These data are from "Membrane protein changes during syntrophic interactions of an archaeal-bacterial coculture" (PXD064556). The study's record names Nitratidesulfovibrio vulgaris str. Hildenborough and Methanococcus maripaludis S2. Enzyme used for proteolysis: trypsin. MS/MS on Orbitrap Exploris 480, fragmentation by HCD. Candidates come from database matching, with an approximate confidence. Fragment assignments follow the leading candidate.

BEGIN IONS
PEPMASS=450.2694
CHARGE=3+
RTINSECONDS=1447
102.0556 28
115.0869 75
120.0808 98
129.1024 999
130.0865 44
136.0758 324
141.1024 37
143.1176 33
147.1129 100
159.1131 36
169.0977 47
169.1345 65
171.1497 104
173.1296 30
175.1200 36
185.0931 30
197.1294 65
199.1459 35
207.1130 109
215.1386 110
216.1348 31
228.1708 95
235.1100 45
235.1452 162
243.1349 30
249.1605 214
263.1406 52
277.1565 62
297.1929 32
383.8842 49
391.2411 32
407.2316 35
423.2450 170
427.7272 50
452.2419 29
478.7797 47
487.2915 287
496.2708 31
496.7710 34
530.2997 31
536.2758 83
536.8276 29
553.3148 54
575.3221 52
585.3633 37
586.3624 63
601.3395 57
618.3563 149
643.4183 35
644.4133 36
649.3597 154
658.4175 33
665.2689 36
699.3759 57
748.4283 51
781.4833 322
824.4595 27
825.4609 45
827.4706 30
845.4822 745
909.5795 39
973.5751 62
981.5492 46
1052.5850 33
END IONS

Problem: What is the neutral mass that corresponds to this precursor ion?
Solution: Computed: 1347.786 Da. Method: (m/z − 1.00728) × 3.

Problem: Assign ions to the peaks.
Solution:
129.10: y1-H2O
845.48: y7
136.08: immonium Y
781.48: y7-CH4SO
487.29: y8^2
249.16: a2
423.25: y7^2
235.15: int. YV-CO
649.36: y5
618.36: y10^2
215.14: int. LE-CO
147.11: y1
228.17: int. VK
536.28: y4
169.13: int. PV-CO
197.13: int. PV
586.36: y10-CH4SO^2
277.16: b2
973.58: y8
699.38: int. PVLEM(+15.99)I
263.14: int. YV
748.43: y6
478.78: y8-NH3^2
130.09: y1-NH3
909.58: y8-CH4SO
585.36: y5-CH4SO
407.23: y3
827.47: y7-H2O
243.13: int. LE
536.83: y9^2
102.06: immonium E

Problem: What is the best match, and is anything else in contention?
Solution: IYVKPVLEM(+15.99)IK (99%)

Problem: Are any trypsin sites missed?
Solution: Zero.